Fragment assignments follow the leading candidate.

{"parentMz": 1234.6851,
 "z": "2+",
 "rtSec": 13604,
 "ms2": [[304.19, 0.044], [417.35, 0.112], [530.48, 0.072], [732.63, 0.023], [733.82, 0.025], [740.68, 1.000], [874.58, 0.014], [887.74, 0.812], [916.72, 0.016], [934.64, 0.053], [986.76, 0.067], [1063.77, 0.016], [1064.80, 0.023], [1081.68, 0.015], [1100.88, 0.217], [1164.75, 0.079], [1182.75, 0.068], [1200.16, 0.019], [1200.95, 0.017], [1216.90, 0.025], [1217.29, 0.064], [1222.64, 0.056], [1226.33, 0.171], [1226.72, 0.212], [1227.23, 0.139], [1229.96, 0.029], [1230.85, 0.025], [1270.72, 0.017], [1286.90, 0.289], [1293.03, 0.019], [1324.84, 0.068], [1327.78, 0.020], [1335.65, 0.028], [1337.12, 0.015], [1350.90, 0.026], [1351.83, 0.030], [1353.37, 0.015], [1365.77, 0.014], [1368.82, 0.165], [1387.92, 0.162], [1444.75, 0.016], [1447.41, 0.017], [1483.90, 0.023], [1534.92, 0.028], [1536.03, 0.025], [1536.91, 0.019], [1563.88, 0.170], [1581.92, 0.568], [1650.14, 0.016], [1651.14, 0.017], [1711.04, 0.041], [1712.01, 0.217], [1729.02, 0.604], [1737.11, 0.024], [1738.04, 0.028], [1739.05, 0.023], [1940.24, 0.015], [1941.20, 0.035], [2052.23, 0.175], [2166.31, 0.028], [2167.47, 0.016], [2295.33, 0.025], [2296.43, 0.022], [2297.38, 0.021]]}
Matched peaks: y2 at 304.19 | y3 at 417.35 | y4 at 530.48 | b7 at 732.63 | y6 at 740.68 | y7 at 887.74 | b9-H2O at 916.72 | b9 at 934.64 | y8 at 986.76 | b10-H2O at 1063.77 | b10 at 1081.68 | y9 at 1100.88 | b11-H2O at 1164.75 | b11 at 1182.75 | y10 at 1229.96 | y10 M+1 at 1230.85 | y11 at 1286.90 | b13-H2O at 1350.90 | b13-NH3 at 1351.83 | b13 at 1368.82 | y12 at 1387.92 | y13 at 1534.92 | y13 M+1 at 1536.03 | b15-H2O at 1563.88 | b15 at 1581.92 | b16-H2O at 1711.04 | b16-NH3 at 1712.01 | b16 at 1729.02 | y15 at 1737.11 | y15 M+1 at 1738.04 | b19 at 2052.23
Putative IDs:
  YGSIVVLSDFTGENVFPLLLER (prob. 99%)
Modified residues: none
Elemental formula: C115H178N26O34
Calculated monoisotopic mass: 2467.2999 Da
Bonds covered: 12 of 21
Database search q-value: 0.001

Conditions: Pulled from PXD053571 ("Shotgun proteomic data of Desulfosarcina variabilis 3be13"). Sample species: Desulfosarcina variabilis str. Montpellier. The sample: strain: 3be13; material: cell pellet. The peptides come from proteins digested with trypsin. Source instrument: Bruker Daltonics amaZon series. MS2 resolution: low (0.5 m/z tolerance).